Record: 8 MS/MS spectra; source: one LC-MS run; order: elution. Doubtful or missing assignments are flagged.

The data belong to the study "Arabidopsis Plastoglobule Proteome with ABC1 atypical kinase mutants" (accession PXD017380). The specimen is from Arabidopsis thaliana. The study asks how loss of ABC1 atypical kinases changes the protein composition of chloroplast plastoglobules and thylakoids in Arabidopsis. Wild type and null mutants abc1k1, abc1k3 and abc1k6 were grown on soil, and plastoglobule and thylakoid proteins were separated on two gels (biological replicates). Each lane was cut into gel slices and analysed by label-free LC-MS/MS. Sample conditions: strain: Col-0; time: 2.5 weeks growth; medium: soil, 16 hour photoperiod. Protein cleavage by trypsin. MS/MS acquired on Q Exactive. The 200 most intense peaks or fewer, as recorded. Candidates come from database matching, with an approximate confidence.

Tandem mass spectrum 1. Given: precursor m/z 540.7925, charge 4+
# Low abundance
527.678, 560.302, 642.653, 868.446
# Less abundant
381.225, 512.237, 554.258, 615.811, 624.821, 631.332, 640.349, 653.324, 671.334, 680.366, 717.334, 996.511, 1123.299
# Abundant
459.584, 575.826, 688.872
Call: EGQSIGVIPEGIDKNGK[+57.0215]PHK (20%) or EGQSIGVIPEGIDK[+57.0215]NGKPHK (20%)
The fragments leave the site open.
Fragment ions for the leading candidate:
381.225  y_3
575.826  y_10²⁺
640.349  y_11²⁺
688.872  y_12²⁺
459.584  y_12³⁺
671.334  b_7
631.332  y_11-H2O²⁺
680.366  y_12-NH3²⁺
554.258  b_6-H2O
653.324  b_7-H2O
512.237  int PEGID

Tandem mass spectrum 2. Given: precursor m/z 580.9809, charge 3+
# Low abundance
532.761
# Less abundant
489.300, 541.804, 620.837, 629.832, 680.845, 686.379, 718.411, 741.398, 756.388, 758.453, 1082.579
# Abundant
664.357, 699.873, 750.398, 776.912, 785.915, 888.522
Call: GIATASSAH[+57.0215]GLGTAALSAK (75%)
Fragment ions:
489.300  y_5
718.411  y_8
888.522  y_10
541.804  y_11²⁺
620.837  y_13²⁺
664.357  y_14²⁺
699.873  y_15²⁺
750.398  y_16²⁺
785.915  y_17²⁺
741.398  y_16-H2O²⁺
776.912  y_17-H2O²⁺

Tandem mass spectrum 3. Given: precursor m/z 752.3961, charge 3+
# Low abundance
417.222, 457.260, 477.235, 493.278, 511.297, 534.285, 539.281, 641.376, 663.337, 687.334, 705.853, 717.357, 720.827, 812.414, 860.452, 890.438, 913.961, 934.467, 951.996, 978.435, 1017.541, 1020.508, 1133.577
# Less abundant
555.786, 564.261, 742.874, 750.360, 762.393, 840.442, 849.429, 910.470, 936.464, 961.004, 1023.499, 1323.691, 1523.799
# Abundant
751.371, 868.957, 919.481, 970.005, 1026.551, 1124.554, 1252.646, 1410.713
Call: AMITTGGVLSAKTSSVSVSNESK picked at isotope +1 (99%)
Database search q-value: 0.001
Fragment ions:
477.235  y_4
564.261  y_5
663.337  y_6
750.360  y_7
849.429  y_8
936.464  y_9
1023.499  y_10
1124.554  y_11
1252.646  y_12
1323.691  y_13
1410.713  y_14
705.853  y_14²⁺
1523.799  y_15
762.393  y_15²⁺
840.442  y_17²⁺
868.957  y_18²⁺
919.481  y_19²⁺
970.005  y_20²⁺
1026.551  y_21²⁺
417.222  b_4
860.452  y_18-NH3²⁺
910.470  y_19-H2O²⁺
961.004  y_20-H2O²⁺
1017.541  y_21-H2O²⁺

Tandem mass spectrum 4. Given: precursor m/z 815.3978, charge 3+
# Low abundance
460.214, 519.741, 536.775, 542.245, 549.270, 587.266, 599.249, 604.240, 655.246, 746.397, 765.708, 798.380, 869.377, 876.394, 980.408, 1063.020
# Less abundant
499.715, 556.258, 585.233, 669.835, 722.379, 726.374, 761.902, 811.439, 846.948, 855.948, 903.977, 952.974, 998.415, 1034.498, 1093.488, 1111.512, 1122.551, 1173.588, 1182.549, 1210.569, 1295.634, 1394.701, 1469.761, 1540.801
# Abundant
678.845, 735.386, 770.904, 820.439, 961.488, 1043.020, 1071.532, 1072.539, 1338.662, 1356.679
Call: none found

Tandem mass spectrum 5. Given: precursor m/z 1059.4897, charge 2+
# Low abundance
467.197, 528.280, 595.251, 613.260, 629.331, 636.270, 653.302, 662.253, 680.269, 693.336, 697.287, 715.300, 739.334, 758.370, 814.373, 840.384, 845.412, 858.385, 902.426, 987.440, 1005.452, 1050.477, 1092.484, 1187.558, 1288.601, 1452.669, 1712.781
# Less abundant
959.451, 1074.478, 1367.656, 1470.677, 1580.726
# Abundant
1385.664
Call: TGTANQC[+57.0215]PTIDGGSETFSFK (90%)
Error: +13.1 ppm; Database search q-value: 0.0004
Fragment ions:
528.280  y_4
629.331  y_5
758.370  y_6
845.412  y_7
902.426  y_8
959.451  y_9
1074.478  y_10
1187.558  y_11
1288.601  y_12
1385.664  y_13
693.336  y_13²⁺
1367.656  y_13-H2O
1050.477  p-H2O²⁺

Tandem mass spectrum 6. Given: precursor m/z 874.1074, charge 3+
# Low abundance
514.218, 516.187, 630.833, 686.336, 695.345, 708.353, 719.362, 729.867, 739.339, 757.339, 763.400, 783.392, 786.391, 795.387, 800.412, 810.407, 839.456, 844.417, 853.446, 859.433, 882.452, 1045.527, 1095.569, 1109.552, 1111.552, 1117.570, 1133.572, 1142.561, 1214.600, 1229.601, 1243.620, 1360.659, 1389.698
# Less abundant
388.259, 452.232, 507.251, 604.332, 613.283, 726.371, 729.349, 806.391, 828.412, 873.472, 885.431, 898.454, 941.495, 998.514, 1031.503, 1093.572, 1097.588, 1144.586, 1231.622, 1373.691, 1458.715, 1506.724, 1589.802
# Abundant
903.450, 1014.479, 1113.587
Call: no confident match

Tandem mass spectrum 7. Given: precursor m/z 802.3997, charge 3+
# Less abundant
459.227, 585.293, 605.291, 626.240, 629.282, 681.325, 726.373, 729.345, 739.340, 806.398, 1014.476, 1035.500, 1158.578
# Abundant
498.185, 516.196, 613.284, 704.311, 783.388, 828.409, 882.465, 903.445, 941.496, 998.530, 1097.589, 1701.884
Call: SKPETGEVIGVFESLQPSDTDLG (90%)
Error: +5.3 ppm; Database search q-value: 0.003
Fragment ions:
704.311  y_7
729.345  b_7
828.409  b_8
941.496  b_9
998.530  b_10
1097.589  b_11
1701.884  b_16
1014.476  y_10-H2O
516.196  int PSDTD
613.284  int PETGEV
629.282  int PSDTDL

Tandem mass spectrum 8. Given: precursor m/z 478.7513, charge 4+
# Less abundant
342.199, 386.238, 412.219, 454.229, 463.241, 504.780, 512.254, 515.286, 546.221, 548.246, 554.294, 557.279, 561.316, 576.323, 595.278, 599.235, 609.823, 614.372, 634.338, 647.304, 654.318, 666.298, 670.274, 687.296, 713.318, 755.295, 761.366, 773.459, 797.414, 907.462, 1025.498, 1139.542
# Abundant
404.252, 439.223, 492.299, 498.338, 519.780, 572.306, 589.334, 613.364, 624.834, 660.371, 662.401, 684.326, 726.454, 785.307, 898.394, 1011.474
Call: unassigned